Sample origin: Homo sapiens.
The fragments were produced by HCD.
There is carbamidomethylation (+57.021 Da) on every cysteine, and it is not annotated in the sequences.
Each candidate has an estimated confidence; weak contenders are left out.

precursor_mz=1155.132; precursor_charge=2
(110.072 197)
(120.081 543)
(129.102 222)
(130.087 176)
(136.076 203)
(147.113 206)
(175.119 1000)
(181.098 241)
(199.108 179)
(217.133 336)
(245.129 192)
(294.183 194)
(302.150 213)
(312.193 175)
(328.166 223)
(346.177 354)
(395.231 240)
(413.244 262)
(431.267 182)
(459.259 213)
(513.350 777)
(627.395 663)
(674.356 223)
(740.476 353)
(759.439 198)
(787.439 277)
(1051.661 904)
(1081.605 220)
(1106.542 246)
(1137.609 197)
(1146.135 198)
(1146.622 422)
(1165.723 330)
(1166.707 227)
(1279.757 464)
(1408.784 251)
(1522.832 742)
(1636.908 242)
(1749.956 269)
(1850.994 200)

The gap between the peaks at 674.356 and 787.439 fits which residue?
That is a gap of 113.083, so it matches leucine or isoleucine (L/I) (residue mass 113.084).

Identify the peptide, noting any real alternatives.
1) FPTLTNINENNPTLLNPIKR	99%

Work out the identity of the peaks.
immonium F 120.081
y1 175.119
int PT-H2O 181.098
int PT 199.108
a2 217.133
b2 245.129
int PTL-H2O 294.183
int PTL 312.193
b3-H2O 328.166
b3 346.177
a4 431.267
b4 459.259
y4 513.350
y5 627.395
b6 674.356
y6 740.476
a7 759.439
b7 787.439
y9 1051.661
y19++ 1081.605
prec-H2O++ 1146.135
prec-NH3++ 1146.622
y10 1165.723
y11 1279.757
y12 1408.784
y13 1522.832
y15 1749.956
y16 1850.994

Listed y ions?
y1, y4, y5, y6, y9, y10, y11, y12, y13, y15, y16 and y19.

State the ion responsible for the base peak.
m/z 175.119 is y1: the last residue (R), charge 1+.

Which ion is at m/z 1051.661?
The annotation at m/z 1051.661 is y9, which stands for the last 9 residues (PTLLNPIKR), charge 1+.